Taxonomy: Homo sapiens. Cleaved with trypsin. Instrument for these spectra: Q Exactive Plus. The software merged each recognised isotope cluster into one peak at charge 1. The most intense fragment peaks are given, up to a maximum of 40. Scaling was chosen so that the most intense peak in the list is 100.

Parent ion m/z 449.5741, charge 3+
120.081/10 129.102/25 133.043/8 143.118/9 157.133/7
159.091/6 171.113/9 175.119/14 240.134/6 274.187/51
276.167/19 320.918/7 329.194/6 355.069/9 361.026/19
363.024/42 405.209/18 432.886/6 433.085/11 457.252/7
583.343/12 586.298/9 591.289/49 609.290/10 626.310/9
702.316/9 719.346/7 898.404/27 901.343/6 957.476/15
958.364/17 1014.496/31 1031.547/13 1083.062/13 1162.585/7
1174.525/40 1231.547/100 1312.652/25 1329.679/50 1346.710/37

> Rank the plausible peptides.
KEKEIQWETR
Match probability: 99%

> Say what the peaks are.
y1 175.119, y2 276.167, y3 405.209, y4 591.289, y5 719.346, y5-NH3 702.316, b2-H2O 240.134, precursor 1346.710, immonium W 159.091

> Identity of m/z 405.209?
The ion y3 accounts for m/z 405.209: the last 3 residues (ETR), charge 1+.

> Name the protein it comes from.
Oxysterol-binding protein-related protein 9 (OSBPL9, Q96SU4), residues 703 to 712.

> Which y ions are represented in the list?
y1, y2, y3, y4 and y5.